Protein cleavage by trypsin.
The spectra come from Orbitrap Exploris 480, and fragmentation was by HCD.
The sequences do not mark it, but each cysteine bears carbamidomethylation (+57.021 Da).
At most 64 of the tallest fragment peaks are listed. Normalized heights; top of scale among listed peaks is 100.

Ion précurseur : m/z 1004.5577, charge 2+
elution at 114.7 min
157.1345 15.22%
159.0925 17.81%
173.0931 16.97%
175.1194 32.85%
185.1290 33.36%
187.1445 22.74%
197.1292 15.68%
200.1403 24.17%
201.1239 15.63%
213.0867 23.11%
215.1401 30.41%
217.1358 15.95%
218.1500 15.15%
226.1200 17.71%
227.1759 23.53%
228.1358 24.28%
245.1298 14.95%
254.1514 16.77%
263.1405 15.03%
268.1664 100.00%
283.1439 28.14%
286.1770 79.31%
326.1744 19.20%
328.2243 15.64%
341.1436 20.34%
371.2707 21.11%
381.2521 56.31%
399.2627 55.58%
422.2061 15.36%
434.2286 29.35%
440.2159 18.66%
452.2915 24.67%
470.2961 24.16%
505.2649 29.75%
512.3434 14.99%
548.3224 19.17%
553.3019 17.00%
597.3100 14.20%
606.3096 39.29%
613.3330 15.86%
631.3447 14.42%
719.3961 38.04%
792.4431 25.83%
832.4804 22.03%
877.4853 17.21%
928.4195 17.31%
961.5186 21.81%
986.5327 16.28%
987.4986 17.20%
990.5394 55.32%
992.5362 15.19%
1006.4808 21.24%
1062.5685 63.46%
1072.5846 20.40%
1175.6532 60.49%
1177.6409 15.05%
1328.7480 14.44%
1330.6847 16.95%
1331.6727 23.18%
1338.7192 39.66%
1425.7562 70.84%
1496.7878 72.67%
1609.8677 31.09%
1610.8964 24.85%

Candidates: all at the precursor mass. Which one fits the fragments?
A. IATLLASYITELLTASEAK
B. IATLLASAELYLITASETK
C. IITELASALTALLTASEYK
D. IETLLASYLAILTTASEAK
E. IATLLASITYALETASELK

It is A, IATLLASYITELLTASEAK.

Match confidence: 90%
Interpreted peaks: {"a2": 157.1345, "int. AT": 173.0931, "b2": 185.1290, "int. TL-28": 187.1445, "int. TL-18": 197.1292, "y2-18": 200.1403, "y2-17": 201.1239, "int. TL": 215.1401, "y2": 218.1500, "int. LL": 227.1759, "b3-18": 268.1664, "b3": 286.1770, "int. TLL": 328.2243, "b4-18": 381.2521, "b4": 399.2627, "y4": 434.2286, "y5": 505.2649, "b5": 512.3434, "y6": 606.3096, "y7": 719.3961, "y8": 832.4804, "y9": 961.5186, "y10": 1062.5685, "y11": 1175.6532, "y12": 1338.7192, "y13": 1425.7562, "y14": 1496.7878, "y15": 1609.8677}